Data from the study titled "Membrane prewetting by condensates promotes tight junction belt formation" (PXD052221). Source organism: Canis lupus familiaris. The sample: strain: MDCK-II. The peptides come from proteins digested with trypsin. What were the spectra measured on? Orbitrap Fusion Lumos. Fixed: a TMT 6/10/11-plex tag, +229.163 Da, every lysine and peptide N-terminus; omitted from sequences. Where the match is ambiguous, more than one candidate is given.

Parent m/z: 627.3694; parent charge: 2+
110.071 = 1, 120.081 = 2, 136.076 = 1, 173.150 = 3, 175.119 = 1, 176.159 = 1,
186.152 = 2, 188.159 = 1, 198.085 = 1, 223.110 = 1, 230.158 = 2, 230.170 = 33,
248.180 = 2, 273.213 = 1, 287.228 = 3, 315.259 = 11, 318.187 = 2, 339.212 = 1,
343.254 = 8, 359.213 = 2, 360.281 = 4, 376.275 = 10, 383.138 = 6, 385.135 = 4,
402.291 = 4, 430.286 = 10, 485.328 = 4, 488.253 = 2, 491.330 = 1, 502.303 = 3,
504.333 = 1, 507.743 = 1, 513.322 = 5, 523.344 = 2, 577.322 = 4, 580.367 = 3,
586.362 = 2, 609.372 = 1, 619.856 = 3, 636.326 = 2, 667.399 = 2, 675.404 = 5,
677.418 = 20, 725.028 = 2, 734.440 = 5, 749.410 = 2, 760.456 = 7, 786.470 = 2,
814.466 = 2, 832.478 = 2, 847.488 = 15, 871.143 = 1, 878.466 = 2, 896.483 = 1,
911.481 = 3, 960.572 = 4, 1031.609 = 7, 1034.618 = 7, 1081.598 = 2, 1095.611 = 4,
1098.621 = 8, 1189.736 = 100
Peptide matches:
- LSM[+15.9949]PGFK (prob. 50%)
- ISM[+15.9949]PGFK (prob. 50%)
These differ only by I and L, which have the same mass.
Marked peaks under the best match: 120.081 imm(F) | 230.170 intact tag | 315.259 a1 | 339.212 y4^2 | 343.254 b1 | 376.275 y1 | 402.291 a2 | 430.286 b2 | 513.322 b3-CH4SO | 523.344 y2 | 577.322 b3 | 580.367 y3 | 667.399 b5-CH4SO | 677.418 y4 | 760.456 y5-CH4SO | 814.466 b6-CH4SO | 847.488 y6-CH4SO | 878.466 b6 | 911.481 y6